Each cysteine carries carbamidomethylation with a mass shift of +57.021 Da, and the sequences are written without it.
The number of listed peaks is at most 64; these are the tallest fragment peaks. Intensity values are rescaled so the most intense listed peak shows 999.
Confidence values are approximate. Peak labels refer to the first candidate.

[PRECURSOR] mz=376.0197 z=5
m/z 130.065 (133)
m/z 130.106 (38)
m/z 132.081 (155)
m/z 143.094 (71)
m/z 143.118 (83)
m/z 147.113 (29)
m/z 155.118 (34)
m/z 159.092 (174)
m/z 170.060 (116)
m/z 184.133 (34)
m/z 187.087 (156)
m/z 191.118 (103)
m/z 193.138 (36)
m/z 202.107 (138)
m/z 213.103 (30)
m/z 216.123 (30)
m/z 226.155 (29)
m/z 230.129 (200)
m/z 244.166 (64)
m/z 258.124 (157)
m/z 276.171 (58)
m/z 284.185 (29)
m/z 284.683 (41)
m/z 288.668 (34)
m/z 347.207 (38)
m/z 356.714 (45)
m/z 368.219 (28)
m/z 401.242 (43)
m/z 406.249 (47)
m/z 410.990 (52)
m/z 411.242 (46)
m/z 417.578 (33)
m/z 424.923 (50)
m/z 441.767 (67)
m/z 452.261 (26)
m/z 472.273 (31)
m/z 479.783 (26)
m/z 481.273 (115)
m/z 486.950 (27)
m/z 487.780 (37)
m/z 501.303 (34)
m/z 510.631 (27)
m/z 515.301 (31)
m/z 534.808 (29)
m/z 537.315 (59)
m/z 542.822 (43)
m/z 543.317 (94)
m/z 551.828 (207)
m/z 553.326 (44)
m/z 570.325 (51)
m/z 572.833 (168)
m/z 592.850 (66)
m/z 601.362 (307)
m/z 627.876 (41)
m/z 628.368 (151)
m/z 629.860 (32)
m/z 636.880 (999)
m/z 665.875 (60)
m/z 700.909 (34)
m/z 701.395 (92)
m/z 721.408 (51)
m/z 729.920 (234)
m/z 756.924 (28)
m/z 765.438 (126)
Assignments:
y1 147.11
W immonium 159.09
a2 191.12
y2-H2O 226.16
int. AW-CO 230.13
y2 244.17
int. AW 258.12
int. FK 276.17
b3 347.21
y9+++ 368.22
y10+++ 401.24
y11+++ 424.92
y12+++ 486.95
y13+++ 510.63
y9-H2O++ 542.82
y9-NH3++ 543.32
y9++ 551.83
y14+++ 553.33
y10-NH3++ 592.85
y10++ 601.36
y11-H2O++ 627.88
y11-NH3++ 628.37
y11++ 636.88
y12-NH3++ 721.41
y12++ 729.92
y13-NH3++ 756.92
y13++ 765.44
Peptide call: AFKAWAVARLSQRFPK
Certainty: 99%
Runners-up: nothing close
PTMs: none
Monoisotopic mass: 1875.0632 Da
Mass error: -0.6 ppm
Intensity explained: 60%
From protein: Albumin (ALB, P02768)
Protein's organism: Homo sapiens
Measured neutral mass: 1875.062 Da
Residues whose order the peaks leave open: A1-F2, A8-F14

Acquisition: Sample species: Homo sapiens. Recorded for this sample: strain: primary adipose-derived stem cells; medium: StemPro E8 serum- and albumin-free medium; time: 24 h preconditioning; method: nanoUPLC C18 reversed phase, Q Exactive Plus, positive mode, label-free. Peptides were produced with trypsin as the protease. The experiment used HCD for fragmentation.